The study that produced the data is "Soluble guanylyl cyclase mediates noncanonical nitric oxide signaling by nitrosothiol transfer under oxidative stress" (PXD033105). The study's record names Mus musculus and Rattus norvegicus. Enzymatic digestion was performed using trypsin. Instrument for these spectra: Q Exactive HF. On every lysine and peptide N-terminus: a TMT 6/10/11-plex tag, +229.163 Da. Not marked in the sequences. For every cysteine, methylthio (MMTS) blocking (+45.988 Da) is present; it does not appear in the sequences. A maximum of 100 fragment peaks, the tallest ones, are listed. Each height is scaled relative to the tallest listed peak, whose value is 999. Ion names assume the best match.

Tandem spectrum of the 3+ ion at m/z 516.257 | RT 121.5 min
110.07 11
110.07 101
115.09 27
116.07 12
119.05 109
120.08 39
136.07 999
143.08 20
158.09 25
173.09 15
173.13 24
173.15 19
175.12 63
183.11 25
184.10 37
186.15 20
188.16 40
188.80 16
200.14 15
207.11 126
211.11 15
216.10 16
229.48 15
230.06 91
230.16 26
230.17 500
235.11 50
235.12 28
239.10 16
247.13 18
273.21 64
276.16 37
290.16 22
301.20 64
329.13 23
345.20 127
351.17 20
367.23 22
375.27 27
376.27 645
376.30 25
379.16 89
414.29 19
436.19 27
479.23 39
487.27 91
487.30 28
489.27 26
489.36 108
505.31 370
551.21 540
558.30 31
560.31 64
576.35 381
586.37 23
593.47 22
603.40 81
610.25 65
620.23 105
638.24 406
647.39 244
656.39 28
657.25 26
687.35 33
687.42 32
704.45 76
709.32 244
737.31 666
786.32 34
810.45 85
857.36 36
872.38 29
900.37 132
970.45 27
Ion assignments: 376.27 is y1 +K | 505.31 is y2 +E | 576.35 is y3 +A | 647.39 is y4 +A | 810.45 is y5 +Y | 379.16 is b1 +C | 436.19 is b2 +G | 551.21 is b3 +D | 638.24 is b4 +S | 737.31 is b5 +V | 900.37 is b6 +Y | 487.30 is y2-H2O | 620.23 is b4-H2O | 351.17 is a1 | 610.25 is a4 | 709.32 is a5 | 872.38 is a6 | 115.09 is internal AA-CO | 143.08 is internal AA | 207.11 is internal YA-CO | 235.11 is internal YA | 136.07 is Imm-Y | 230.17 is intact tag
Candidate: CGDSVYAAEK (prob. 99%)
Mods: only the fixed ones
Chemical formula: C60[13C]8H109N13[15N]2O21S2
Monoisotopic mass: 1545.7573 Da
Explained intensity: 74%
Bond coverage: 9 of 9